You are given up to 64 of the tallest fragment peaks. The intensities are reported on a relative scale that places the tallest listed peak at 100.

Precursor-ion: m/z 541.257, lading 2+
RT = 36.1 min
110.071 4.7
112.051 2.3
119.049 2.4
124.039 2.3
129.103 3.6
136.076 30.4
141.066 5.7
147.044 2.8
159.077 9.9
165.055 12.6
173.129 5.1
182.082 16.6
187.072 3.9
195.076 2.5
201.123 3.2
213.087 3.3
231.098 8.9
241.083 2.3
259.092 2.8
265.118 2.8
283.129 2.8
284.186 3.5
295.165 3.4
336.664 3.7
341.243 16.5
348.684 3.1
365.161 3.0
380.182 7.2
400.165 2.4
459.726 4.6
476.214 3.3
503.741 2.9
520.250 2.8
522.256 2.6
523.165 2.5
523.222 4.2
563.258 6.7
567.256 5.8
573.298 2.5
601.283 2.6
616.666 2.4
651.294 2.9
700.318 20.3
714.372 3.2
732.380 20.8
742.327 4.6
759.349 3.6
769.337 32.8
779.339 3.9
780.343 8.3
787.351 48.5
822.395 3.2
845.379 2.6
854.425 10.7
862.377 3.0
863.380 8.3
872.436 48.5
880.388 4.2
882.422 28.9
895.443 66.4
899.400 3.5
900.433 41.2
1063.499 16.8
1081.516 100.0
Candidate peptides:
#1 GEYGRHSLY, 0.99
Mods: none
Formula: C48H68N14O15
Calculated mass: 1080.4989 Da
Cleavages seen: 6 of 8
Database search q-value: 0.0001
Protein match: Eukaryotic translation initiation factor 3 subunit L (EIF3L, Q9Y262)
Protein's organism: Homo sapiens
Neutral mass: 1080.499 Da
Order not shown by the fragments: G1-E2, G4-R5
Ions assigned:
| m/z | ion |
|---|---|
| 182.082 | y1 |
| 295.165 | y2 |
| 732.380 | y6 |
| 895.443 | y7 |
| 187.072 | b2 |
| 563.258 | b5 |
| 700.318 | b6 |
| 787.351 | b7 |
| 900.433 | b8 |
| 714.372 | y6-H2O |
| 503.741 | y8-H2O++ |
| 769.337 | b7-H2O |
| 882.422 | b8-H2O |
| 159.077 | a2 |
| 759.349 | a7 |
| 872.436 | a8 |
| 173.129 | SL-CO internal |
| 201.123 | SL internal |
| 110.071 | Imm-H |
| 136.076 | Imm-Y |

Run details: Taxon: Homo sapiens. Sample details: material: primary tumor tissue (sigmoid colon); clinical group: colon adenocarcinoma; extract: HLA class I peptides (W6/32 immunoprecipitation). Protease digestion: not performed. Measurements were performed with Orbitrap Ascend as the instrument.